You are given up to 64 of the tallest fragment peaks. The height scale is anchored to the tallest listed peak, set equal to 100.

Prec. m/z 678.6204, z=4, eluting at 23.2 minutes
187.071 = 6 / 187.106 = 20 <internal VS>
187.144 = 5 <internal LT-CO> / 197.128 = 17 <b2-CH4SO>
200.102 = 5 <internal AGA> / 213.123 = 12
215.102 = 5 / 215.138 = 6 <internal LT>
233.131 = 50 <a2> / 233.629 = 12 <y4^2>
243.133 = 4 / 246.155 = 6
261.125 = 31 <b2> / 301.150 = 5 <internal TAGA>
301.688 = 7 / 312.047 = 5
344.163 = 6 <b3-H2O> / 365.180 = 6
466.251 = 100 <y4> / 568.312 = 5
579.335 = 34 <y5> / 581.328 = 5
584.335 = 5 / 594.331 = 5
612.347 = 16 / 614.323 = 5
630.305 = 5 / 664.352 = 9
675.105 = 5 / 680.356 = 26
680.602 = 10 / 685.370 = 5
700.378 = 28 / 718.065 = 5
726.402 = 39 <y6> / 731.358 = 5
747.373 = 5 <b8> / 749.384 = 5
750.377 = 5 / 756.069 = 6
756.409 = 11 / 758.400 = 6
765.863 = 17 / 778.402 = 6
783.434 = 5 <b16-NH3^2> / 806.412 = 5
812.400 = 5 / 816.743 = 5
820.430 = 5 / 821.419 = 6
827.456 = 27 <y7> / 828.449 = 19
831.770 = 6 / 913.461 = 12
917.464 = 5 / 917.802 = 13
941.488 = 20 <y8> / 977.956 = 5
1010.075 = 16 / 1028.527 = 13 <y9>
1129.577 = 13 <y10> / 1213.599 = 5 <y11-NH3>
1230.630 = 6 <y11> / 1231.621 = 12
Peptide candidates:
1. M(+15.99)LTAGAVSVVKPTPITTSNTFLPGHR - 0.90
Mods: oxidation on M1; Precursor mass error: +1.8 ppm; Share of listed intensity explained: 54%; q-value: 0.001; From protein: Acyl esterase protein (CCNA_00989, A0A0H3C6W3); Position in protein: 554-579; Protein's organism: Caulobacter vibrioides; Neutral mass: 2710.452 Da; Residues whose order the peaks leave open: M1-L2, T3-S8, V9-I15, P23-R26

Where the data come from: The sample analysed here came from Caulobacter vibrioides NA1000. The study examines three hipBA toxin-antitoxin modules in Caulobacter crescentus and their role in antibiotic persistence and phosphorylation of aminoacyl-tRNA synthetases. These runs are an initial phosphoproteome of unstressed wild-type NA1000 in exponential growth, analysed as strong cation exchange fractions enriched for phosphopeptides. Experimental condition: strain: NA1000; material: cells; genotype: wild type; time: exponential phase; medium: PYE; extract: SCX fraction, IMAC phosphopeptide enrichment. Proteins were cut into peptides with trypsin. Which instrument and fragmentation? Q Exactive and HCD.